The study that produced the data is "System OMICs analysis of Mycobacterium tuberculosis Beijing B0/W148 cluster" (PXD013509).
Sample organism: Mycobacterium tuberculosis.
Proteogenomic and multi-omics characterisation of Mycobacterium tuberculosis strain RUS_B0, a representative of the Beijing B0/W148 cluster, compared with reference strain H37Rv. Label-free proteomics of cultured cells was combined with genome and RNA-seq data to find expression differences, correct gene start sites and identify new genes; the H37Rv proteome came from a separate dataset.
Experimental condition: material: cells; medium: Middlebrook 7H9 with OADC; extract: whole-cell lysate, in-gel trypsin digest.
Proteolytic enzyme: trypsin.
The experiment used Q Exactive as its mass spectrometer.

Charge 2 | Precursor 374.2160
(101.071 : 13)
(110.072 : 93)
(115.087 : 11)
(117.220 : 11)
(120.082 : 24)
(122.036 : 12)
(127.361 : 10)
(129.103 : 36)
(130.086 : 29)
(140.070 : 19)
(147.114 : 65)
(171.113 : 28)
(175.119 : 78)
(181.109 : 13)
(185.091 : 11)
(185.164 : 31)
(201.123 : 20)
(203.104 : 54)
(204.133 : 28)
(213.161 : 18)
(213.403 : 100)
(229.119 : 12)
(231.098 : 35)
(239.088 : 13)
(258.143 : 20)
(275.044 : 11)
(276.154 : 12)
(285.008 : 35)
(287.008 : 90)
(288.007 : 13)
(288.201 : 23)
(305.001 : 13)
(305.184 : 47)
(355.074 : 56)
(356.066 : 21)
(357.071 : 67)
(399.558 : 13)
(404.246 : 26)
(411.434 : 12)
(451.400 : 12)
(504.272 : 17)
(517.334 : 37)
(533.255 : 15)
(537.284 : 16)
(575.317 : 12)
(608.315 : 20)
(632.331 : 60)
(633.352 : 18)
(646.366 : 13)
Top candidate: TELVTGK
Assignment confidence: near certain
Lower-ranked matches: none
Molecular formula: C32H58N8O12; Precursor error: +0.0 ppm; Share of listed intensity explained: 27%; Bond coverage: 6 of 6; Protein: 3-oxoacyl-[acyl-carrier-protein] synthase 2 (kasB, P9WQD7); Taxon: Mycobacterium tuberculosis; Order taken from the database: none
Ion assignments: y1-H2O (129.103); y1-NH3 (130.086); y1 (147.114); a2 (203.104); y2 (204.133); b2 (231.098); internal-VTG (258.143); y3 (305.184); y4 (404.246); y5 (517.334); y6 (646.366)